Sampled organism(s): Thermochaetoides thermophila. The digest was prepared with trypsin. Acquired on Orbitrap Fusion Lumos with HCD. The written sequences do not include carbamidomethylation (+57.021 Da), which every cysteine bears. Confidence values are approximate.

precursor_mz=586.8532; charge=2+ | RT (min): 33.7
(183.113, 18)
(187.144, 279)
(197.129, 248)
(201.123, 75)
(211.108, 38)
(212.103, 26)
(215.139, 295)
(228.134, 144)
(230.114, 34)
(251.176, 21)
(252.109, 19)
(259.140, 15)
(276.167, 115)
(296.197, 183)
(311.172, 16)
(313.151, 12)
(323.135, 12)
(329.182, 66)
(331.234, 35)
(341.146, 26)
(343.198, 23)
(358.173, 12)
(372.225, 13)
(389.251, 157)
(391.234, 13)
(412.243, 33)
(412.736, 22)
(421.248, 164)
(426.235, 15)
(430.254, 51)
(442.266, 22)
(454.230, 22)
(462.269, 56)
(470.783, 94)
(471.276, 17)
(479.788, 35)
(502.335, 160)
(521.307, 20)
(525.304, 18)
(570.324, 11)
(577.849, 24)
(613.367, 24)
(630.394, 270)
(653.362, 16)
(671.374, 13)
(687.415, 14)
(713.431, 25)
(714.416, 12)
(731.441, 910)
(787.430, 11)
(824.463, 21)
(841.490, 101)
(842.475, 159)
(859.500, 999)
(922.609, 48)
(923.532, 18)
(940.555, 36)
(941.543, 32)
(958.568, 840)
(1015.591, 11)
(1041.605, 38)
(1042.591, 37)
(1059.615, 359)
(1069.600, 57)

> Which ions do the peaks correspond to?
y2 (276.167) | y3 (389.251) | y4 (502.335) | y5 (630.394) | y6 (731.441) | y7 (859.500) | y7++ (430.254) | y8 (958.568) | y8++ (479.788) | y9 (1059.615) | b2 (215.139) | b4 (442.266) | b6 (671.374) | y2-NH3 (259.140) | y3-NH3 (372.225) | y5-NH3 (613.367) | y6-H2O (713.431) | y6-NH3 (714.416) | y7-H2O (841.490) | y7-NH3 (842.475) | y7-H2O++ (421.248) | y8-H2O (940.555) | y8-NH3 (941.543) | y8-H2O++ (470.783) | y8-NH3++ (471.276) | y9-H2O (1041.605) | y9-NH3 (1042.591) | y9-H2O++ (521.307) | b2-H2O (197.129) | b3-H2O (296.197) | b5-H2O (525.304) | b6-H2O (653.362) | a2 (187.144) | precursor-H2O++ (577.849) | int(TV-H2O) (183.113) | int(TV) (201.123) | int(QT-H2O) (212.103) | int(VQ) (228.134) | int(QT) (230.114) | int(TVQ-H2O) (311.172) | int(TVQ) (329.182) | int(TQI) (343.198) | int(QTQ) (358.173)

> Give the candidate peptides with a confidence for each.
ITVQTQIITR
Posterior probability: 99%
Lower-ranked matches: none in contention

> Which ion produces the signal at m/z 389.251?
Ion: y3. m/z: 389.251. Corresponds to the last 3 residues (ITR), charge 1+.

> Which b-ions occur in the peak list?
b2, b4 and b6.

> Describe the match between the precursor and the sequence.
The calculated m/z comes out at 586.8535, for an error of -0.5 ppm.